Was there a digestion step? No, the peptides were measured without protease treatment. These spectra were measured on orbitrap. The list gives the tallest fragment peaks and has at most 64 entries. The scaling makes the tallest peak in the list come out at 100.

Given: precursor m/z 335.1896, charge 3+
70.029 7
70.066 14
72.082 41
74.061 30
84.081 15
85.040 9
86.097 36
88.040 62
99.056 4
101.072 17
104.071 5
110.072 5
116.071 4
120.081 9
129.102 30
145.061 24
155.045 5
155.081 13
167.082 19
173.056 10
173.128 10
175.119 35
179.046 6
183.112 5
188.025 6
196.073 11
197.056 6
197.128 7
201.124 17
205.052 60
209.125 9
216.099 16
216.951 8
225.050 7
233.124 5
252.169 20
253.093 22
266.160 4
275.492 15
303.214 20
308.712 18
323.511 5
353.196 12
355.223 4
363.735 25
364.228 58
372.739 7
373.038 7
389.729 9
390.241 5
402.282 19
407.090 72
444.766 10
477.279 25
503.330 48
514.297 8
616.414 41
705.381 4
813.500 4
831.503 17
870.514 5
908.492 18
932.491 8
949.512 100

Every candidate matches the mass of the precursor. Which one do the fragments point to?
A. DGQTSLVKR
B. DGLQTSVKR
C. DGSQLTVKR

C (DGSQLTVKR). Counting the matched b and y ions gives 6 for A, 6 for B and 11 for C.

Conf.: 99%
Peaks accounted for:
a1 88.040
y6-NH3 2+ 364.228
y4 503.330
immonium V 72.082
y5 616.414
immonium L/I 86.097
y1 175.119
immonium T 74.061
y6-H2O 2+ 363.735
a2 145.061
y4 2+ 252.169
y2 303.214
y3 402.282
y5 2+ 308.712
y7 831.503
immonium Q 101.072
internal-TV 201.124
internal-SQ 216.099
immonium K-NH3 84.081
internal-TV-CO 173.128
b2 173.056
y8 2+ 444.766
y6 2+ 372.739
b2-H2O 155.045
y8-H2O 870.514
internal-TV-H2O 183.112
y7-H2O 813.500